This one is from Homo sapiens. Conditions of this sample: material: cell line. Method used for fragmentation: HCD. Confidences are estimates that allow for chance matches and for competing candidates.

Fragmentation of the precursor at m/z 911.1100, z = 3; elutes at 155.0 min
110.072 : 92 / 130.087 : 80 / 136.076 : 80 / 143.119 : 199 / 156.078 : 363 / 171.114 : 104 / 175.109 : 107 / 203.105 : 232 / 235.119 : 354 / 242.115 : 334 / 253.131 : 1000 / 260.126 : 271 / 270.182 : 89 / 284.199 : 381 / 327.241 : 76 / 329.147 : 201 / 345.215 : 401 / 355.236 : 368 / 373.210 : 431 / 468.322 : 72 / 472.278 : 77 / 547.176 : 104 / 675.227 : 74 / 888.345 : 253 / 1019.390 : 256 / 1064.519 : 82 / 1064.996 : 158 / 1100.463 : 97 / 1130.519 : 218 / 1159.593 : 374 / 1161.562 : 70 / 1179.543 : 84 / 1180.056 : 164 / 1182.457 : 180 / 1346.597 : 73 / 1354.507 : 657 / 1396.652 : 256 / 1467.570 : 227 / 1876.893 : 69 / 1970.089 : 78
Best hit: ELAVQIQKGLLALGDYMNVQC(cam)HAC(cam) (0.90)
Mods: carbamidomethylation on C21 and carbamidomethylation on C24; Formula: C117H191N33O36S3; Mass error: -7.7 ppm; Matched intensity: 30%; Cleavages seen: 7 of 23; Protein: Eukaryotic initiation factor 4A-III (EIF4A3, P38919); Precursor neutral mass: 2730.308 Da; Order not fixed by the main ion series: E1-A12, G14-D15, N18-V19, C21-C24
Labelled peaks:
y(11): 1354.507
int(LAV): 284.199
int(GLLA): 355.236
y(8): 1019.390
y(7): 888.345
y(12): 1467.570
y(9): 1182.457
y(4): 547.176
imm. H: 110.072
imm. Y: 136.076
y(5): 675.227